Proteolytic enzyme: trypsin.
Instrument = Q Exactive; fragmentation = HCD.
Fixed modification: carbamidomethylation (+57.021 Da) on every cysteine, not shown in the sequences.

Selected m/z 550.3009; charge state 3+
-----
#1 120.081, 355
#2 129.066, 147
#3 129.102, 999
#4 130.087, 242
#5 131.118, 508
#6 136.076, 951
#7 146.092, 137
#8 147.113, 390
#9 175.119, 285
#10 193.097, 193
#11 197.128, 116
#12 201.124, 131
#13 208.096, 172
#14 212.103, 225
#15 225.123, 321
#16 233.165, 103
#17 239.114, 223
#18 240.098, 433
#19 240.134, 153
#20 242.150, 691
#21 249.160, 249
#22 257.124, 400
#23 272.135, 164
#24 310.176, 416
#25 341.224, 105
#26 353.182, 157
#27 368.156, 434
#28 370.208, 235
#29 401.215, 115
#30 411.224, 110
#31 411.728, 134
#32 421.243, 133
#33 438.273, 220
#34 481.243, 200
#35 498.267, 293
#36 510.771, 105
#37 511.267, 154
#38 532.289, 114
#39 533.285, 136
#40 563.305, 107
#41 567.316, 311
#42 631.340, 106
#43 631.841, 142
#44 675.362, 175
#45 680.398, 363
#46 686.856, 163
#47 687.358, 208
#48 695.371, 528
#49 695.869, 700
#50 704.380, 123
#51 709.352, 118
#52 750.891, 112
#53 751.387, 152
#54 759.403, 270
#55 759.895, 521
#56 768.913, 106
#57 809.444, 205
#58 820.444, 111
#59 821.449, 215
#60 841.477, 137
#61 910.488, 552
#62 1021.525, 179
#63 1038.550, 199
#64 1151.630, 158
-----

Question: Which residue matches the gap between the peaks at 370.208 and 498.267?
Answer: Peak-to-peak difference 128.059; matches glutamine (Q), residue mass 128.059.

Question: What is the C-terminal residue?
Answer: K, lysine.

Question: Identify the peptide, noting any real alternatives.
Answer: IQQQLQTELEKYK
Reliability: almost certain
Other candidates: none found

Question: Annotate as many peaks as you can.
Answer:
147.11,y1 +K
310.18,y2 +Y
438.27,y3 +K
567.32,y4 +E
680.40,y5 +L
809.44,y6 +E
910.49,y7 +T
1038.55,y8 +Q
1151.63,y9 +L
704.38,y11^2 +QQ
242.15,b2 +IQ
370.21,b3 +Q
498.27,b4 +Q
129.10,y1-H2O
130.09,y1-NH3
421.24,y3-NH3
1021.53,y8-NH3
510.77,y8-H2O^2
511.27,y8-NH3^2
631.34,y10-H2O^2
631.84,y10-NH3^2
695.37,y11-H2O^2
695.87,y11-NH3^2
759.40,y12-H2O^2
759.90,y12-NH3^2
225.12,b2-NH3
353.18,b3-NH3
481.24,b4-NH3
257.12,int. QQ
136.08,Imm-Y